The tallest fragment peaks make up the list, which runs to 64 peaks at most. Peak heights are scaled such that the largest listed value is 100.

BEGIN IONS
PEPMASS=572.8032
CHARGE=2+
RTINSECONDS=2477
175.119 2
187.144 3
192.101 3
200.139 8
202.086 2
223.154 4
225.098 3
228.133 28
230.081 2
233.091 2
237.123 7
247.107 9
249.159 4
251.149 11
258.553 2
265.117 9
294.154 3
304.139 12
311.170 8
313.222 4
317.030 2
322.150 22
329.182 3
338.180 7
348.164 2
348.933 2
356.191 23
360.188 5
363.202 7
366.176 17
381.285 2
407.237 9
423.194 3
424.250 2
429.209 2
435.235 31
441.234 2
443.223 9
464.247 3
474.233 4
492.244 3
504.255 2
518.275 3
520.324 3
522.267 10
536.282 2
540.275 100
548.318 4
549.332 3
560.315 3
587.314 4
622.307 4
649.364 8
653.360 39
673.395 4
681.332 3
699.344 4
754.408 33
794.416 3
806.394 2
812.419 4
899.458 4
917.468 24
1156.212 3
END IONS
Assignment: GGIYTLPSHLS
Confidence: 0.99
PTMs: none | Molecular formula: C52H81N13O16 | Theoretical neutral mass: 1143.5924 Da | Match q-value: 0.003 | Measured neutral mass: 1143.592 Da | Order not shown by the fragments: G1-I3, H9-S11
Peaks accounted for: 200.139 = a3, 223.154 = int(HL-28), 225.098 = int(SH), 228.133 = b3, 237.123 = int(YT-28), 247.107 = int(YT-18), 251.149 = int(HL), 265.117 = int(YT), 304.139 = int(PSH-18), 322.150 = int(PSH), 338.180 = y3-18, 356.191 = y3, 435.235 = int(LPSH), 443.223 = y4, 464.247 = a5, 474.233 = b5-18, 492.244 = b5, 522.267 = y5-18, 540.275 = y5, 587.314 = b6-18, 653.360 = y6, 754.408 = y7, 899.458 = y8-18, 917.468 = y8

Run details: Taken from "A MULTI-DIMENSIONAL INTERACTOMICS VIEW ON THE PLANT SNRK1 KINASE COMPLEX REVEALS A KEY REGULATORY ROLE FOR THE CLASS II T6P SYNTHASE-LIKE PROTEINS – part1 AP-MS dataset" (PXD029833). Derived from Arabidopsis thaliana. Proteins were cut into peptides with trypsin.